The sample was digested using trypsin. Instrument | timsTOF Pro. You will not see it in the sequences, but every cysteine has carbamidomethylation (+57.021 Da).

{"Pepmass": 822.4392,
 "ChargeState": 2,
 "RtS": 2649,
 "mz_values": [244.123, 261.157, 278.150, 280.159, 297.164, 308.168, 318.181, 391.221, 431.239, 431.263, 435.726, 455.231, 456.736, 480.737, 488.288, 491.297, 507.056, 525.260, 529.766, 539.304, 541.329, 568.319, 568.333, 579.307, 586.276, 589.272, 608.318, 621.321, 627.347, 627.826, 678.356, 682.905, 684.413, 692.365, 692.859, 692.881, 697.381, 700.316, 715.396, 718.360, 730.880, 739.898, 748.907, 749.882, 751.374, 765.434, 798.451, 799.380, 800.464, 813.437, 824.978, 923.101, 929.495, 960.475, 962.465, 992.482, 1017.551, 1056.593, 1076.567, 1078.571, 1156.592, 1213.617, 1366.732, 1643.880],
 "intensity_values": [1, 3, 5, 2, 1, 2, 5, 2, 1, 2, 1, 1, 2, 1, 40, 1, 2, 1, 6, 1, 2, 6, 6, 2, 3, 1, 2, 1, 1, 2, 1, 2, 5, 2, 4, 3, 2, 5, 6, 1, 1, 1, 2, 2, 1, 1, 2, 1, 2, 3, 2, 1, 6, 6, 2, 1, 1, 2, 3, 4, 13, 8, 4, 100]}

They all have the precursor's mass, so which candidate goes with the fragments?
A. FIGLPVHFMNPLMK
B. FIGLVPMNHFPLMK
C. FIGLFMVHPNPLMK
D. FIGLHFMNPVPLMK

D: FIGLHFMNPVPLMK. Per candidate, the matched b and y ions number 10 for A, 10 for B, 10 for C and 18 for D.

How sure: near certain, 99%
Ions assigned: 261.157: b2, 278.150: y2, 308.168: GLH internal, 318.181: b3, 391.221: y7-17^2, 431.263: b4, 456.736: y8-17^2, 480.737: b8^2, 488.288: y4, 568.319: b5, 684.413: y6, 692.365: y12^2, 697.381: b6-18, 715.396: b6, 748.907: y13^2, 798.451: y7, 813.437: prec-18^2, 929.495: y8, 960.475: b8, 1076.567: y9, 1156.592: b10, 1213.617: y10, 1366.732: b12, 1643.880: prec